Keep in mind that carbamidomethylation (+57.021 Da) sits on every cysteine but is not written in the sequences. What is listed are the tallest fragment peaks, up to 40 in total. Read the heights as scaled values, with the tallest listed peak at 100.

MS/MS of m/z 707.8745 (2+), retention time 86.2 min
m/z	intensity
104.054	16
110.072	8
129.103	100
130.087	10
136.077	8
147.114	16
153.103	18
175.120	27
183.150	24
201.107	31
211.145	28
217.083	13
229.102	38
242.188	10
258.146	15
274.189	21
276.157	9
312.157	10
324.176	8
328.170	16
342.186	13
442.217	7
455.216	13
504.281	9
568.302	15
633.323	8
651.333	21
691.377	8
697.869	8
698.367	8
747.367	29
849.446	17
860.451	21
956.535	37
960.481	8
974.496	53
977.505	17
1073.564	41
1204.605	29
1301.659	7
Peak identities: y1 175.12; y2 274.19; y4 504.28; y5 633.32; y6 747.37; y7 860.45; y8 974.50; y9 1073.56; y10 1204.61; y11 1301.66; y11^2 651.33; b2 211.15; b3 342.19; b3-18 324.18; a2 183.15; int PM-28 201.11; int PM 229.10; int PMV 328.17; int PMVN 442.22; imm(M) 104.05
Possible sequences:
* LPMVNLNETEVR | 99%
Chemical formula: C60H103N17O20S
Calculated monoisotopic mass: 1413.7286 Da
Share of listed intensity explained: 56%
Bond coverage: 10 of 11
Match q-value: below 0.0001
Source protein: Genetic interactor of prohibitin 7, mitochondrial (CAALFM_C703880CA, A0A1D8PRH4)
Position in protein: 197-208
Protein's organism: Candida albicans
Observed mass: 1413.734 Da

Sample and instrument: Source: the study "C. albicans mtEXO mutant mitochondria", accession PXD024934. Organism of origin: Candida albicans. Experimental condition: material: isolated mitochondria; extract: FASP trypsin digest. Proteolysis was carried out with trypsin. The peptide ions were fragmented by HCD; the mass spectrometer was LTQ Orbitrap Elite.